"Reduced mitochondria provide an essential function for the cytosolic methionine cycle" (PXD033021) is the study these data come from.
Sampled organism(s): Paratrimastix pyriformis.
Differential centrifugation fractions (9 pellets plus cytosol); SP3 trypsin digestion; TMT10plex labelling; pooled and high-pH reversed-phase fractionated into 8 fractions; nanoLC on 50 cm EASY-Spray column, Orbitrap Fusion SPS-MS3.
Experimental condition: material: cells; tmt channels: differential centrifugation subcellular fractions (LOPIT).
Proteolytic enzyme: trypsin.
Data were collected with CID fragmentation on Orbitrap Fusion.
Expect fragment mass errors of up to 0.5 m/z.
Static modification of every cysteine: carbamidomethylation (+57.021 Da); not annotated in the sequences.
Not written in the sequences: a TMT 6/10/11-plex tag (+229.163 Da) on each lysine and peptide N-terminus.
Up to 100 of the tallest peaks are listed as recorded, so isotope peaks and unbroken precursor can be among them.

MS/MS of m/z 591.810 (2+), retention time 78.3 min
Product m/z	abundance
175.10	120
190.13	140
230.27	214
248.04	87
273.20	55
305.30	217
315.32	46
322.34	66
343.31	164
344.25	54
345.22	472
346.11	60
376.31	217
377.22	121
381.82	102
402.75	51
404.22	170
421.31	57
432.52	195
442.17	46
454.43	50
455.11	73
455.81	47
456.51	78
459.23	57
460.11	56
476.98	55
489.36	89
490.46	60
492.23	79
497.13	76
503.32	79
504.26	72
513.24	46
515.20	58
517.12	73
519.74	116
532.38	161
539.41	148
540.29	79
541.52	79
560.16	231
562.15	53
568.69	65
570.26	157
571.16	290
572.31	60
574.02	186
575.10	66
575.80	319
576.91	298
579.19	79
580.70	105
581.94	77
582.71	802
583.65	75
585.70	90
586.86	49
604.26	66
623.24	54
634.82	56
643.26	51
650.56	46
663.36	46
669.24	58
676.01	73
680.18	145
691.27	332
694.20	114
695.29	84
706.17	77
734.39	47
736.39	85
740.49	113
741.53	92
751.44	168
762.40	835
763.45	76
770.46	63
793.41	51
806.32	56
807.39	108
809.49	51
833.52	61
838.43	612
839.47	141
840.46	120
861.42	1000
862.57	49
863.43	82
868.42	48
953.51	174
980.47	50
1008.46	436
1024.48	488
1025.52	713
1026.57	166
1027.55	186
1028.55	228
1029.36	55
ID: DSAGMAVFR (prob. 99%)
Bonds covered: 8 of 8 | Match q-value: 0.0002 | Order taken from the database: none
What each peak is: 175.10 [y1+], 345.22 [b1+], 376.31 [y7++], 404.22 [a2+ or y3-NH3+], 421.31 [y3+], 492.23 [y4+], 503.32 [b3+], 560.16 [b4+], 582.71 [p-H2O++], 691.27 [b5+], 751.44 [y7+], 762.40 [b6+], 763.45 [b6+ M+1], 838.43 [y8+], 839.47 [y8+ M+1], 861.42 [b7+], 862.57 [b7+ M+1], 980.47 [a8+], 1008.46 [b8+]